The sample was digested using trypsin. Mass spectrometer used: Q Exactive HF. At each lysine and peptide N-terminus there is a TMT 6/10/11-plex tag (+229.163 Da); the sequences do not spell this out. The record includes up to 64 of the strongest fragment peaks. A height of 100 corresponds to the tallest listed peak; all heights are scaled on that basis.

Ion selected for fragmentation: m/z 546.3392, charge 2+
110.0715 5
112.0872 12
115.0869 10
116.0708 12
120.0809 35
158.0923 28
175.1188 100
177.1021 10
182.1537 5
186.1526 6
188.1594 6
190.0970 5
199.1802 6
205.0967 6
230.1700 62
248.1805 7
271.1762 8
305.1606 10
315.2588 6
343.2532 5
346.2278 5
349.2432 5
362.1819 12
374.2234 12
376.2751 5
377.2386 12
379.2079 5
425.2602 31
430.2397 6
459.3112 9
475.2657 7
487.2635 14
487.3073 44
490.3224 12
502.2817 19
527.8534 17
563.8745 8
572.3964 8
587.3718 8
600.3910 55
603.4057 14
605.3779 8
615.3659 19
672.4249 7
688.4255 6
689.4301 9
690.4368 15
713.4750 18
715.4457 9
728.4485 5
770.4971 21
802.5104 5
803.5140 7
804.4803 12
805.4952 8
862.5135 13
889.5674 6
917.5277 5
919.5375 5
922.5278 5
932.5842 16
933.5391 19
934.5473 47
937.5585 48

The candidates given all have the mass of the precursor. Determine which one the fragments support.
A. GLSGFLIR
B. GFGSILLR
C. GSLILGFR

Best fit: C
Counting the matched b and y ions gives 5 for A, 3 for B and 9 for C.

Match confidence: near certain
Peaks accounted for:
112.0872,imm R-NH3
120.0809,imm F
158.0923,y1-NH3
175.1188,y1
230.1700,intact tag
305.1606,y2-NH3
346.2278,a2
362.1819,y3-NH3
374.2234,b2
379.2079,y3
459.3112,a3
475.2657,y4-NH3
487.3073,b3
572.3964,a4
600.3910,b4
605.3779,y5
713.4750,b5
770.4971,b6
805.4952,y7